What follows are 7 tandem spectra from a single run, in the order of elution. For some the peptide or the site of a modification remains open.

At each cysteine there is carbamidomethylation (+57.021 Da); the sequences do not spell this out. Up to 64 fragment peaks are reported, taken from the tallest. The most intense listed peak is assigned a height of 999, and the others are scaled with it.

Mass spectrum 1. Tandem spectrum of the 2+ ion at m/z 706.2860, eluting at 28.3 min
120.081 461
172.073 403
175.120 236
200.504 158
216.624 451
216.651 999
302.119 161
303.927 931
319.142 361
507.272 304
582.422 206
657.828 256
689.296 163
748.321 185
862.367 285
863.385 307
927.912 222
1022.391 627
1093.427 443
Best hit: GNFACNDQSENR - 0.99
Identified fragments: 120.081 [immonium F] | 172.073 [b2] | 175.120 [y1] | 302.119 [b3-NH3] | 319.142 [b3] | 748.321 [y6] | 862.367 [y7] | 1022.391 [y8] | 1093.427 [y9]

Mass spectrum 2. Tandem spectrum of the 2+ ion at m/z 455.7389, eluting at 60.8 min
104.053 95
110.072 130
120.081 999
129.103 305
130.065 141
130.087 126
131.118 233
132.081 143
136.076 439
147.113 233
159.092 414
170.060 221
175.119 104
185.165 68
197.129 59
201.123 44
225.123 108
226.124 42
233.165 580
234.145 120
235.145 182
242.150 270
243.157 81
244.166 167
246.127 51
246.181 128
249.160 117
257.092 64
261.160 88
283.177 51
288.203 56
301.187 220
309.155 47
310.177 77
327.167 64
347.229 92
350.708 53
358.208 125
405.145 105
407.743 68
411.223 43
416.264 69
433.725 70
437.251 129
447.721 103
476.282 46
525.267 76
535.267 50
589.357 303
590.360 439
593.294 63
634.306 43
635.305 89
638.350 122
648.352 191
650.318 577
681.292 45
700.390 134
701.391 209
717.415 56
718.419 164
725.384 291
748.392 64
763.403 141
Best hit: FLGSMEVK - 0.99
Identified fragments: 104.053 [immonium M] | 120.081 [immonium F] | 129.103 [y1-H2O] | 130.087 [y1-NH3] | 147.113 [y1] | 233.165 [a2] | 246.181 [y2] | 261.160 [b2] | 405.145 [internal GSME] | 593.294 [y5] | 650.318 [y6] | 763.403 [y7]

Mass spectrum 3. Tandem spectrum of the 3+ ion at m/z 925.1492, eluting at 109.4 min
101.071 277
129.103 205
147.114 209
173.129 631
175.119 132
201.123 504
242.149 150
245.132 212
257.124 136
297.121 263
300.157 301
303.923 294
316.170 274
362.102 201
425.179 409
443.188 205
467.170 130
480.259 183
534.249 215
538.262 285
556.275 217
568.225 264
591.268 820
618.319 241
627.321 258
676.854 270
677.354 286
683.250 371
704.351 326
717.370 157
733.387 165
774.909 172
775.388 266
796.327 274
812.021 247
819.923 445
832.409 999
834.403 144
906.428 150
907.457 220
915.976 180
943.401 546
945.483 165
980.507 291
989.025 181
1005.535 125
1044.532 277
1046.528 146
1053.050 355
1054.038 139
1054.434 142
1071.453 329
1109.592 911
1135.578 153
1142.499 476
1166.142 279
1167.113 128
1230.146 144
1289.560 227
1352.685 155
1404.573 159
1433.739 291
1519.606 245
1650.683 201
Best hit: EGQQILQQPLPERLDFVCSFLQK - 0.90
Identified fragments: 101.071 [immonium Q] | 129.103 [y1-H2O] | 147.114 [y1] | 297.121 [b3-H2O] | 425.179 [b4-H2O] | 443.188 [b4] | 538.262 [b5-H2O] | 556.275 [b5] | 819.923 [y13(2+)] | 980.507 [y16-NH3(2+)] | 989.025 [y16(2+)] | 1044.532 [y17-NH3(2+)] | 1053.050 [y17(2+)] | 1109.592 [y18(2+)] | 1166.142 [y19(2+)]
Likely also present: TVMDDFAQFLDTCCK [z=2] - 201.123 [b2] | 568.225 [y4] | 683.250 [y5] | 943.401 [y7] | 1142.499 [y9]

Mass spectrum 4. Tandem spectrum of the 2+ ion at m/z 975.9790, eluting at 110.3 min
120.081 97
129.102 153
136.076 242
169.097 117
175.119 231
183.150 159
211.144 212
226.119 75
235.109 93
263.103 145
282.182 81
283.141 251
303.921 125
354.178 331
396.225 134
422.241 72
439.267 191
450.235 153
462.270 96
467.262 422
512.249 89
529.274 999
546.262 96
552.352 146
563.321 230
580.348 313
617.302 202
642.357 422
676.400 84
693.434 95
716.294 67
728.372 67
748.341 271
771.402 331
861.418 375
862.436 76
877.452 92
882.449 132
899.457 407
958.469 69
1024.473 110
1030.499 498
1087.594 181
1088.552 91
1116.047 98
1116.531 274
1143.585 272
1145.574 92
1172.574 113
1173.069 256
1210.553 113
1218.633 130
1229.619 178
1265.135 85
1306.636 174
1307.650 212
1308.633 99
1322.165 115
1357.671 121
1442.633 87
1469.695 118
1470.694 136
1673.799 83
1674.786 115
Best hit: DFIDNQMLLLMAQQDR - 0.99
Identified fragments: 120.081 [immonium F] | 175.119 [y1] | 235.109 [a2] | 263.103 [b2] | 546.262 [y4] | 617.302 [y5] | 716.294 [b6-NH3] | 748.341 [y6] | 861.418 [y7] | 1087.594 [y9] | 1218.633 [y10]

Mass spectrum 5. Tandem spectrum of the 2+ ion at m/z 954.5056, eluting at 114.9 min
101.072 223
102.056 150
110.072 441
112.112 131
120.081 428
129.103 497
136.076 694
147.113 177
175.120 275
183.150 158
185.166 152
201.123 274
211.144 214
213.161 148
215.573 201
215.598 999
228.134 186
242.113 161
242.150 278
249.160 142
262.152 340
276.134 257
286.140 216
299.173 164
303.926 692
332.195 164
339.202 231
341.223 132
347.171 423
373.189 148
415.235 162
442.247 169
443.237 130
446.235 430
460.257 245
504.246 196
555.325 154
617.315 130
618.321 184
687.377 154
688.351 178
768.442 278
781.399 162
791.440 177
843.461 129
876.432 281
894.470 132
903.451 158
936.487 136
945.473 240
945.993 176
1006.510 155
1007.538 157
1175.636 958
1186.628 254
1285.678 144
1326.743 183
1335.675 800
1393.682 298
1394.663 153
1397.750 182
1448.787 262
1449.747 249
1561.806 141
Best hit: QFALLCPALLYQIDSR - 0.99
Identified fragments: 101.072 [a1] | 120.081 [immonium F] | 136.076 [immonium Y] | 175.120 [y1] | 262.152 [y2] | 276.134 [b2] | 332.195 [internal FAL] | 347.171 [b3] | 442.247 [b4-H2O] | 460.257 [b4] | 555.325 [b5-H2O] | 618.321 [y5] | 894.470 [y7] | 945.993 [p-NH3(2+)] | 1175.636 [y10] | 1335.675 [y11]

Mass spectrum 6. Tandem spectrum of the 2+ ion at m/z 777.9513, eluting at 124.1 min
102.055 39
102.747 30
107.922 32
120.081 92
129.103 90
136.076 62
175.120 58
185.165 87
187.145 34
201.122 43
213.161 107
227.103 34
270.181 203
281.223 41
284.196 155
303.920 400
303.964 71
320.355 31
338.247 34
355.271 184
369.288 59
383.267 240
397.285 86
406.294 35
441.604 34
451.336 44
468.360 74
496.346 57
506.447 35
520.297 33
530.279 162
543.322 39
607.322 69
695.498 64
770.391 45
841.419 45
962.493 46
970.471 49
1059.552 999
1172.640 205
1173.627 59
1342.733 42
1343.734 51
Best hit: VLGLLPEEITAMLR - 0.90
Identified fragments: 102.055 [immonium E] | 175.120 [y1] | 185.165 [a2] | 213.161 [b2] | 227.103 [internal PE] | 270.181 [b3] | 284.196 [internal LGL] | 355.271 [a4] | 383.267 [b4] | 496.346 [b5] | 530.279 [y9(2+)] | 962.493 [y8] | 1059.552 [y9] | 1172.640 [y10] | 1342.733 [y12] | 1343.734 [y12 M+1]

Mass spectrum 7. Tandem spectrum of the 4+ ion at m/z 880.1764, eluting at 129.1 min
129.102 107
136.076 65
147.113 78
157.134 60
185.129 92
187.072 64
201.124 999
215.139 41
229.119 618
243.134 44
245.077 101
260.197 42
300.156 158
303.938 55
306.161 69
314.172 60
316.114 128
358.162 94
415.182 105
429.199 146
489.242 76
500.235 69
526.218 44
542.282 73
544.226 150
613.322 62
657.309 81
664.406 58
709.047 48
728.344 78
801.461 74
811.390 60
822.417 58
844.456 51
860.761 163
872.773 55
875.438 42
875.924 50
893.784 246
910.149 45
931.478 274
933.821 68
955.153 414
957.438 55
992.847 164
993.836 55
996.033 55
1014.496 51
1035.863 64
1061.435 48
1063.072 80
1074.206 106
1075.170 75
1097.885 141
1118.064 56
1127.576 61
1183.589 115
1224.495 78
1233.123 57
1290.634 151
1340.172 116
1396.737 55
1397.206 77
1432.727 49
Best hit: LSGPNNEAMDHVIILYAVDKIYSDFYQDMR - 0.60
Identified fragments: 136.076 [immonium Y] | 201.124 [b2] | 306.161 [y2] | 875.438 [b16-H2O(2+)] | 875.924 [y14(2+)] | 957.438 [y15(2+)] | 1061.435 [y8] | 1118.064 [y18-H2O(2+)] | 1224.495 [y9]
Likely also present: DLADELALVDVMEDKLKGEM[+15.9949]MDLQHGSLFLK [z=4] - 147.113 [y1] | 229.119 [b2] | 260.197 [y2] | 300.156 [b3] | 415.182 [b4] | 544.226 [b5] | 657.309 [b6] | 664.406 [y6] | 728.344 [b7] | 801.461 [y7]

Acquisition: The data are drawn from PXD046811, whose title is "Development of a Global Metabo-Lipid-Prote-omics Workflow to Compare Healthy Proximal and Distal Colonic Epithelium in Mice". The biological material was derived from Mus musculus. Cleavage enzyme: trypsin. Acquired on Q Exactive HF-X with HCD.